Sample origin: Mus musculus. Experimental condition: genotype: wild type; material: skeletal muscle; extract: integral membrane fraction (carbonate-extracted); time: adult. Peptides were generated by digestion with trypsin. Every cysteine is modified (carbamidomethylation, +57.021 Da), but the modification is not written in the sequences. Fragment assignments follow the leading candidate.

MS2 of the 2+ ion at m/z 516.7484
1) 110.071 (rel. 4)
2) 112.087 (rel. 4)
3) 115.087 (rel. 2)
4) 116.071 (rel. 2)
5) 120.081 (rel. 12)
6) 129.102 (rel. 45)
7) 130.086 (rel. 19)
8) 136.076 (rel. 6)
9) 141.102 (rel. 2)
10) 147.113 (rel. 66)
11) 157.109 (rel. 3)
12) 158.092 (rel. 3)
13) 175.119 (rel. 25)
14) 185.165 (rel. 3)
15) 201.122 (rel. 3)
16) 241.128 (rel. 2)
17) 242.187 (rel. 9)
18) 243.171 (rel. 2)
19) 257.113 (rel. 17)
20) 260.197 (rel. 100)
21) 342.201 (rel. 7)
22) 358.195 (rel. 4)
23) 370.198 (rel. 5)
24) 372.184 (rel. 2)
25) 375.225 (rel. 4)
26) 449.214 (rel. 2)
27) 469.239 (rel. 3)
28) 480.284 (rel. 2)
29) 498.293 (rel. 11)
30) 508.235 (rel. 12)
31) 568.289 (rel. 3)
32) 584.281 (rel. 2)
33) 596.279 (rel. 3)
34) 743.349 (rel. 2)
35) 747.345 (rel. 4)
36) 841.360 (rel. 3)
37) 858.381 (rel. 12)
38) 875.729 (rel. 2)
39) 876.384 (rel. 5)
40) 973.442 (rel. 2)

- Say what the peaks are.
  y(1) +R 175.119
y(4) +FFD 584.281
y(5) +Y 747.345
y(6) +E 876.384
b(3) +REY 449.214
b(4) +F 596.279
b(5) +F 743.349
b(6) +D 858.381
y(1)-H2O 157.109
y(1)-NH3 158.092
a(4) 568.289
precursor-NH3++ 508.235
imm R-NH3 112.087
imm F 120.081
imm Y 136.076

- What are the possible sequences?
  REYFFDR (99%)

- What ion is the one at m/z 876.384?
  You are looking at y(6) at m/z 876.384, which corresponds to the last 6 residues (EYFFDR), charge 1+.

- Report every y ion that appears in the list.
  y1, y4, y5 and y6.

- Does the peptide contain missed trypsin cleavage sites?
  Yes, 1; the enzyme did not cut after R1.

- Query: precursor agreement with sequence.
  Calc. m/z 516.7485, error -0.2 ppm.